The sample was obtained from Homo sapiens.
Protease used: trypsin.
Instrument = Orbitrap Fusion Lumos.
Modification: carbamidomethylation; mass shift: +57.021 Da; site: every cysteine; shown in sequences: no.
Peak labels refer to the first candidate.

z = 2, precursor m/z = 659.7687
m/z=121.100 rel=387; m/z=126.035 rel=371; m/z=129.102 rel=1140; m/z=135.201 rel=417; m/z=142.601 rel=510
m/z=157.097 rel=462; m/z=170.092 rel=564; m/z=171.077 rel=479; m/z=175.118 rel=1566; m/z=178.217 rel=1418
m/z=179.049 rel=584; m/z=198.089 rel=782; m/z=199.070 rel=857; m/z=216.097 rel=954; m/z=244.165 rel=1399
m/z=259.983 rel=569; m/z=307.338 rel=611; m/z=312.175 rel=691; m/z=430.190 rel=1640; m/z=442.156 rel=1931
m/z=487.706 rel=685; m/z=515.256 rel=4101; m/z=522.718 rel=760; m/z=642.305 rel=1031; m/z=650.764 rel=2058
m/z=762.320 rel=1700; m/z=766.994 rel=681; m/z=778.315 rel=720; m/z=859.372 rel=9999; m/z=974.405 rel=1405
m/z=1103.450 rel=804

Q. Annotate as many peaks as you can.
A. y(1) +R (175.118); y(4) +PNE (515.256); y(6) +SC (762.320); y(7) +P (859.372); y(7)²⁺ (430.190); y(8) +D (974.405); y(8)²⁺ (487.706); y(9) +E (1103.450); b(2) +QS (216.097); b(2)-H2O (198.089); b(2)-NH3 (199.070); b(4)-H2O (442.156); prec-H2O²⁺ (650.764)

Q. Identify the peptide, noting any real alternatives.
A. QSEDPSCPNER (99%)

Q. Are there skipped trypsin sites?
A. Missed sites: 0.

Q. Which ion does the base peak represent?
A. What appears at m/z 859.372 is y(7), namely the last 7 residues (PSCPNER), charge 1+.